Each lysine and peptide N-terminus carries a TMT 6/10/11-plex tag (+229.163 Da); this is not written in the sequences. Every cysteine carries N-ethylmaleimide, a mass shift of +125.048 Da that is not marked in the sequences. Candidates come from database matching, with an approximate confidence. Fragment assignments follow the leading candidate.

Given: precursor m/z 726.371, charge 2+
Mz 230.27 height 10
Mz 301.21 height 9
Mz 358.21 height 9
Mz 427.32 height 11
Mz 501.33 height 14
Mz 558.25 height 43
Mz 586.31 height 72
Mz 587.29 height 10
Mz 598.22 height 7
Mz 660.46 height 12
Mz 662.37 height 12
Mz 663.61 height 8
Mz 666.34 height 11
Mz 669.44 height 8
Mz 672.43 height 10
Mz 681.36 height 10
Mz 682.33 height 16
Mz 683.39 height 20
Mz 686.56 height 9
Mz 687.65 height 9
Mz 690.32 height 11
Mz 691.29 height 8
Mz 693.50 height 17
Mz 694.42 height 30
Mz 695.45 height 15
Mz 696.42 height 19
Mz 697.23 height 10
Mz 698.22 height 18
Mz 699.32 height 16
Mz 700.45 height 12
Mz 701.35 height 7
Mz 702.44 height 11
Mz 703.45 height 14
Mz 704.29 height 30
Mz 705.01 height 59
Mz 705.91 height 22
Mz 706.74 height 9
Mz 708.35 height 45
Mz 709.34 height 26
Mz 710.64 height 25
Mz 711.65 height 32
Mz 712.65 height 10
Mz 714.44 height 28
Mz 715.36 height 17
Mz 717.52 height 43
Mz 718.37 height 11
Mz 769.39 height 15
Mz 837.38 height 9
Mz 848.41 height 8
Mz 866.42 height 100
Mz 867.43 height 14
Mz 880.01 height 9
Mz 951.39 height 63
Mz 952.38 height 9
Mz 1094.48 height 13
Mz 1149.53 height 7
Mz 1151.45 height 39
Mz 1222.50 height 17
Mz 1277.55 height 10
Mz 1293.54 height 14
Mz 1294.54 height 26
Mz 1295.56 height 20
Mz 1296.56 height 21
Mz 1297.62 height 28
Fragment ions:
* 501.33 = y5
* 672.43 = y7 +GN
* 769.39 = y8 +P
* 866.42 = y9 +P
* 1094.48 = y10 +C
* 1151.45 = y11 +G
* 301.21 = b1 +A
* 358.21 = b2 +G
* 586.31 = b3 +C
* 683.39 = b4 +P
* 837.38 = b6 +PG
* 951.39 = b7 +N
* 1149.53 = b9 +PT
* 1277.55 = b11 +AG
* 598.22 = y6-NH3
* 848.41 = y9-H2O
* 558.25 = a3
* 717.52 = p-H2O^2+
* 587.29 = b3 M+1
* 867.43 = y9 M+1
* 952.38 = b7 M+1
First choice: AGCPPGNPTAGR (prob. 0.99)
Modified residues: only the fixed ones | Cleavages seen: 9 of 11 | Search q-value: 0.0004 | Protein match: Tryptophan--tRNA ligase, cytoplasmic (Wars1, P32921) | Position in protein: 64-75 | Taxon: Mus musculus | Measured neutral mass: 1450.727 Da

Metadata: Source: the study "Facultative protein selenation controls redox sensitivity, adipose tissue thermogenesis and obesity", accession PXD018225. The sample is from Mus musculus. Proteins were proteolysed with trypsin. Precursors were fragmented using CID; instrument: LTQ Orbitrap Velos. Fragment m/z values are accurate only to about 0.5.